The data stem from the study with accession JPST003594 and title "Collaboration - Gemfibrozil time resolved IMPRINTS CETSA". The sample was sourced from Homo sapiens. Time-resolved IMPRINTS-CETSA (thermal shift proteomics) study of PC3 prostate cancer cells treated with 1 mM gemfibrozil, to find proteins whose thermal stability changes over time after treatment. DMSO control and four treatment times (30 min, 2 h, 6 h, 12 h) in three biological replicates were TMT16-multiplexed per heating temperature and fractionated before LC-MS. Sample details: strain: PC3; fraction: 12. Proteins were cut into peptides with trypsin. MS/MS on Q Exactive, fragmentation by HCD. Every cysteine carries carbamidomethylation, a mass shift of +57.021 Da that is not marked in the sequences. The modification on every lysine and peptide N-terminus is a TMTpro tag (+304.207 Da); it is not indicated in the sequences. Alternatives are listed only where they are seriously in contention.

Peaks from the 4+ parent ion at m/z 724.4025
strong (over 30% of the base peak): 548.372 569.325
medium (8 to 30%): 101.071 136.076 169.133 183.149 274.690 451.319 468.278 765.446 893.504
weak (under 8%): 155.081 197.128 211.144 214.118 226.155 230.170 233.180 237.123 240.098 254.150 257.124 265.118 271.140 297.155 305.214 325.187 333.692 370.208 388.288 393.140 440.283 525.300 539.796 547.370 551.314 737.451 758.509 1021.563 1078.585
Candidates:
* YTPVQQGPVGVNVTYGGDPIPK - 0.90
Intensity explained: 90%
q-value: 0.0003
Protein's organism: Homo sapiens
Order not fixed by the main ion series: P3-V4, P8-D18, P19-I20
Fragment annotation:
- y2, 548.372
- b2, 569.325
- y2++, 274.690
- b4, 765.446
- int(PI-CO), 183.149
- y1, 451.319
- b1, 468.278
- immonium Y, 136.076
- int(PV-CO), 169.133
- b5, 893.504
- immonium Q, 101.071
- b2-H2O, 551.314
- a4, 737.451
- b7, 1078.585
- tag ion, 305.214
- b6, 1021.563
- int(TY-CO), 237.123
- y4, 758.509
- int(GPV), 254.150
- int(YGGD), 393.140
- int(PI), 211.144
- int(PVQ), 325.187
- int(VN), 214.118
- int(PV), 197.128
- int(GVN), 271.140
- a1, 440.283
- int(GP), 155.081
- int(QQ), 257.124
- int(TY), 265.118
- int(VGVN), 370.208